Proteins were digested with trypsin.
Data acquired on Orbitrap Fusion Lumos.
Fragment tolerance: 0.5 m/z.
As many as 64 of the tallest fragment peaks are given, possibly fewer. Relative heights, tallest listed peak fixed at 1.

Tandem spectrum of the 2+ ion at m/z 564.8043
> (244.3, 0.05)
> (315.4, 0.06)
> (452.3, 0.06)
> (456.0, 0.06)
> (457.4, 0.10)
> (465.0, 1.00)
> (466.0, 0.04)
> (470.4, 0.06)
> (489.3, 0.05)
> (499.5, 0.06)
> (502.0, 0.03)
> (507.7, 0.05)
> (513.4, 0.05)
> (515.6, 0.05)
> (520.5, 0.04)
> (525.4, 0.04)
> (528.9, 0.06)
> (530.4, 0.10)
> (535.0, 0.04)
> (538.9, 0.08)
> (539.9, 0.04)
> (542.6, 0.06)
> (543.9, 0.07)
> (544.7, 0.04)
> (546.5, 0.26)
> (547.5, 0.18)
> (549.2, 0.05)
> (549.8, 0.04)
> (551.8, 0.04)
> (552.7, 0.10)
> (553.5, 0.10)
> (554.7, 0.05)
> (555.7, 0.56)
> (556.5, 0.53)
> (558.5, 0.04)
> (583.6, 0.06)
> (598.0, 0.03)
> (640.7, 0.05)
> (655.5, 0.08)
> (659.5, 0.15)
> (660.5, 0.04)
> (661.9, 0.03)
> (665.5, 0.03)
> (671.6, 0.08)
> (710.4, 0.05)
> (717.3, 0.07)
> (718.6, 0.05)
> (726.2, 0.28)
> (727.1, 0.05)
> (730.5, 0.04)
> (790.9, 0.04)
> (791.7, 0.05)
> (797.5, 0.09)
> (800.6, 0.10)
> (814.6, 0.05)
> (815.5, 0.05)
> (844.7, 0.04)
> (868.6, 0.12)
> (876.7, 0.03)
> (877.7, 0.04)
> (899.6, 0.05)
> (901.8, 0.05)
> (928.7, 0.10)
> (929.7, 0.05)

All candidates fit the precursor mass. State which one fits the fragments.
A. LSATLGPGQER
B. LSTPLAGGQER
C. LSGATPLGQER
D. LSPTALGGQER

The answer is D, LSPTALGGQER.

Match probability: 98%
Identified fragments:
ion	m/z
y9^2+	465.0
b5	470.4
y4	489.3
y5	546.5
precursor-H2O^2+	555.7
b6	583.6
y6	659.5
y6 isotope	660.5
y7	730.5
y8-NH3	814.6
y9	928.7
y9 isotope	929.7